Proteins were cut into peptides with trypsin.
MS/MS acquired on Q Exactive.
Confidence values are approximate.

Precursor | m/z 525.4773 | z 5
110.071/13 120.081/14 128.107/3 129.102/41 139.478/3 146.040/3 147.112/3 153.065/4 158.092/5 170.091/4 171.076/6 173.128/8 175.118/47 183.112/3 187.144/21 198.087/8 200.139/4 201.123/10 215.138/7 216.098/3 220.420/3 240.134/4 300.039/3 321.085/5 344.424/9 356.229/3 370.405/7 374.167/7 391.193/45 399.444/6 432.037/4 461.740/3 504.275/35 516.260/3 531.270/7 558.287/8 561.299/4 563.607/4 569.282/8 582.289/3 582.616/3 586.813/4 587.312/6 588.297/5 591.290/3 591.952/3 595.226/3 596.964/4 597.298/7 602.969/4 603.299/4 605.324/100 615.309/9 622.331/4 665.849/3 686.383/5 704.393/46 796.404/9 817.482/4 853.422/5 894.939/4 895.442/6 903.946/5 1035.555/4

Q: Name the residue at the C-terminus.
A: Arginine, symbol R.

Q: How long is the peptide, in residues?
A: Peptide length = 24 residues.

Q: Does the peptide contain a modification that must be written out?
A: Negative.

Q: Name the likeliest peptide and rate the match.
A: KQVSDGVAHIHASFNNTIVTITDR
Estimated probability: 99%

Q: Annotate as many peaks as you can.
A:
m/z 175.118: y1 +R
m/z 391.193: y3 +TD
m/z 504.275: y4 +I
m/z 605.324: y5 +T
m/z 704.393: y6 +V
m/z 817.482: y7 +I
m/z 356.229: b3 +KQV
m/z 558.287: b5 +SD
m/z 615.309: b6 +G
m/z 461.740: b9++ +VAH
m/z 1035.555: b10 +I
m/z 586.813: b11++ +H
m/z 622.331: b12++ +A
m/z 665.849: b13++ +S
m/z 796.404: b15++ +FN
m/z 531.270: b15+++
m/z 853.422: b16++ +N
m/z 569.282: b16+++
m/z 903.946: b17++ +T
m/z 602.969: b17+++
m/z 158.092: y1-NH3
m/z 374.167: y3-NH3
m/z 587.312: y5-H2O
m/z 588.297: y5-NH3
m/z 686.383: y6-H2O
m/z 240.134: b2-NH3
m/z 120.081: b2-H2O++
m/z 597.298: b6-H2O
m/z 894.939: b17-H2O++
m/z 173.128: int. VT-CO
m/z 183.112: int. VT-H2O
m/z 187.144: int. TI-CO
m/z 198.087: int. NT-H2O
m/z 201.123: int. VT
m/z 215.138: int. TI
m/z 216.098: int. NT
m/z 110.071: Imm-H
m/z 603.299: b17+++ isotope
m/z 895.442: b17-H2O++ isotope